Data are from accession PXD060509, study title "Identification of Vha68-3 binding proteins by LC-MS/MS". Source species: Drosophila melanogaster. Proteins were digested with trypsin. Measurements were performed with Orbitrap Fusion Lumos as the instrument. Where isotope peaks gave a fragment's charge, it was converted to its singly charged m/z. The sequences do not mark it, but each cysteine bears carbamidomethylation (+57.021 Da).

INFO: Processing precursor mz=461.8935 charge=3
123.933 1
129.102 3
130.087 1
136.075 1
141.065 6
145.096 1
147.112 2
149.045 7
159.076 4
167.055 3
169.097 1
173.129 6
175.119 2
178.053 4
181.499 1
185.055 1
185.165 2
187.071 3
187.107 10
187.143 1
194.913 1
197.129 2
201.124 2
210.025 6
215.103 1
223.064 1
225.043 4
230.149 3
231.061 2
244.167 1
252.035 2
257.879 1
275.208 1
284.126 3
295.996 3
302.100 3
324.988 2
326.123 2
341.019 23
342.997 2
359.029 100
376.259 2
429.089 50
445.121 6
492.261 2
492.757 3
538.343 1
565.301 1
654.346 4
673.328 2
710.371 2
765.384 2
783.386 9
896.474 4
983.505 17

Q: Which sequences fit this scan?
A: ADDVSLEDYTKK
Match confidence: 0.99

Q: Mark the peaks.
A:
129.102  y1-H2O
130.087  y1-NH3
136.075  Imm-Y
147.112  y1
159.076  a2
187.071  b2
275.208  y2
302.100  b3
376.259  y3
492.261  y8(2+)
654.346  y5
765.384  y6-H2O
783.386  y6
896.474  y7
983.505  y8

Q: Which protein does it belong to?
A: Ciz1 zinc finger protein, isoform A (Ciz1, Q9VT61), residues 684 to 695.

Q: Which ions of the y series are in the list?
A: y1, y2, y3, y5, y6, y7 and y8.

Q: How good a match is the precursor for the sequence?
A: Theoretical m/z = 461.8928, thus error = +1.5 ppm.